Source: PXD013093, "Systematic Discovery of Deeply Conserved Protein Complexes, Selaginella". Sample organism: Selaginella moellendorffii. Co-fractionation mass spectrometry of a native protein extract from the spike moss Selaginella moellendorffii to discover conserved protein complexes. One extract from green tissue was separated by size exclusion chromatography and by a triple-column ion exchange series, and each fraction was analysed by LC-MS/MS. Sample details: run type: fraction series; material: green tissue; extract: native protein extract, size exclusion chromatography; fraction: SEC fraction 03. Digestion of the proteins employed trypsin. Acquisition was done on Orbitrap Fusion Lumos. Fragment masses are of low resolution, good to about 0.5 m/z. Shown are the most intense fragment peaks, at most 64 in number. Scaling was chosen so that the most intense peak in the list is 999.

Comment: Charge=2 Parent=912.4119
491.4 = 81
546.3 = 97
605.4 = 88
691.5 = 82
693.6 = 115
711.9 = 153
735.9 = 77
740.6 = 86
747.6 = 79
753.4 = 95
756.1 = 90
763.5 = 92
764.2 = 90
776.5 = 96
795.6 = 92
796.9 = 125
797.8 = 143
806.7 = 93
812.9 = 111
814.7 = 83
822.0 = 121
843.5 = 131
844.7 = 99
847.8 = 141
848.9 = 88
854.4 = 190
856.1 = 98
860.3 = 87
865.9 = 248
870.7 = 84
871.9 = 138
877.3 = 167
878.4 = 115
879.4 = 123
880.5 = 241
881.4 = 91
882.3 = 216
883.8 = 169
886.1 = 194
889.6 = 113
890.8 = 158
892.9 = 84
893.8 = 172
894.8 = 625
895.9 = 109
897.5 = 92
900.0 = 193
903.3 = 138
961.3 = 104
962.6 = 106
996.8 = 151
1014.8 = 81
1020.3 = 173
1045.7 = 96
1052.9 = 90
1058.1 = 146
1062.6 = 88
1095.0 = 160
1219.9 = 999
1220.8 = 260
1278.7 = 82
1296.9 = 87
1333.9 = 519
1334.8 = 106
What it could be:
1. TM[Oxidation]EINPDNSIM[Oxidation]EELR	probable
Elemental formula: C73H122N20O30S2
Theoretical neutral mass: 1822.8077 Da
Precursor mass error: +0.8 ppm
Share of listed intensity explained: 26%
Bond coverage: 6 of 14
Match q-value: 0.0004
Neutral mass: 1822.809 Da
Peaks accounted for:
1219.9,y10
1333.9,y11
1220.8,y10 iso1
893.8,y7
693.6,y5
1334.8,y11 iso1
806.7,y6
605.4,b5
1278.7,b11
491.4,b4